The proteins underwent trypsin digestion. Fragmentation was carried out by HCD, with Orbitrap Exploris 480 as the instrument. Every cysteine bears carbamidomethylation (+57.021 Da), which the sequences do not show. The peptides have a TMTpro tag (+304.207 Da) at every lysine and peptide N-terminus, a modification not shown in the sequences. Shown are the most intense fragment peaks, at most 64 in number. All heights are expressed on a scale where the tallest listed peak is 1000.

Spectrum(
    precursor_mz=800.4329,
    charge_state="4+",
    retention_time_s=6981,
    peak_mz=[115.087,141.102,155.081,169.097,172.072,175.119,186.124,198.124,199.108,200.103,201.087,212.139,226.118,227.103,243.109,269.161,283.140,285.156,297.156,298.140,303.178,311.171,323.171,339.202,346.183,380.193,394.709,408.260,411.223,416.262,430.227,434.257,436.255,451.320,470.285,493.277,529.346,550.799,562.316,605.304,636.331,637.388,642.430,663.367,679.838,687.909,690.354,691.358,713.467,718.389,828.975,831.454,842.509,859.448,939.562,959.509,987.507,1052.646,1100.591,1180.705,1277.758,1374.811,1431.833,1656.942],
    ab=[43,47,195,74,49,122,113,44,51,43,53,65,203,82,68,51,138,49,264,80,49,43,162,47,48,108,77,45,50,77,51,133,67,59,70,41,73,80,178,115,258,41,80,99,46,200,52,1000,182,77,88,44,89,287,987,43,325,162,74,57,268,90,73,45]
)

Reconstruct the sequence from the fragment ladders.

Taking the precursor at m/z 800.4329 with its charge of 4+, we get a neutral mass of 3197.702 Da.

The y-ion series, read from the C-terminus, with a start of 19.018 (water plus a proton):
y1 175.119: +156.101 = R
y2 303.178: +128.059 = Q
y3 416.262: +113.084 = L/I
y4 529.346: +113.084 = L/I
y5 642.430: +113.084 = L/I
y6 713.467: +71.037 = A
y7 842.509: +129.042 = E
y8 939.562: +97.053 = P
y9 1052.646: +113.084 = L/I
y10 1180.705: +128.059 = Q
y11 1277.758: +97.053 = P
y12 1374.811: +97.053 = P
y13 1431.833: +57.022 = G
y(n) 1656.942: +225.109 = a gap that could be P + Q
What remains between the final y ion and the whole peptide (MH+)? 1541.77 = an open gap

The b-ion series, read from the N-terminus, with a start of 1.007 (one proton):
b1 434.257: +433.250 = E with the terminal +304.21
b2 562.316: +128.059 = Q
b3 691.358: +129.042 = E
b5 859.448: +168.090 = a gap that could be A + P
b6 987.507: +128.059 = Q
b7 1100.591: +113.084 = L/I

Given the precursor mass, the b ion at 1100.591 and the y ion at 1656.942 break bonds that are 442.18 apart: an open gap

Result: EQE(168.090 Da)QL(442.18 Da)(225.109 Da)GPPQLPEALLLQR, incomplete where a mass is shown. L is written for L/I.

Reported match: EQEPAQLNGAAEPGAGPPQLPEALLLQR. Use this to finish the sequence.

- PA: calculated 168.090, observed 168.090
- NGAAE: calculated 442.181, observed 442.18
- PGA: calculated 225.111, observed 225.109
Calculated mass 3197.701 Da; observed 3197.702 Da.

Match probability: 0.99
Peaks accounted for: 141.102 [internal PA-CO], 155.081 [internal PG], 169.097 [internal PA], 172.072 [internal NG], 175.119 [y1], 198.124 [internal PQ-CO], 199.108 [internal EP-CO], 200.103 [internal AQ], 201.087 [internal AE], 226.118 [internal PQ], 227.103 [internal EP], 243.109 [internal NGA], 283.140 [internal PGAG], 285.156 [internal LNG], 297.156 [internal PAQ], 298.140 [internal EPA], 303.178 [y2], 323.171 [internal PPQ], 339.202 [internal PQL], 380.193 [internal GPPQ], 411.223 [internal LPEA], 416.262 [y3], 434.257 [b1], 436.255 [internal PPQL], 470.285 [y8 2+], 529.346 [y4], 562.316 [b2], 636.331 [internal PQLPEA], 637.388 [internal PEALLL], 642.430 [y5], 663.367 [a3], 687.909 [y12 2+], 691.358 [b3], 713.467 [y6], 828.975 [y16 2+], 831.454 [a5], 842.509 [y7], 859.448 [b5], 939.562 [y8], 959.509 [a6], 987.507 [b6], 1052.646 [y9], 1100.591 [b7], 1180.705 [y10], 1277.758 [y11], 1374.811 [y12], 1431.833 [y13], 1656.942 [y16]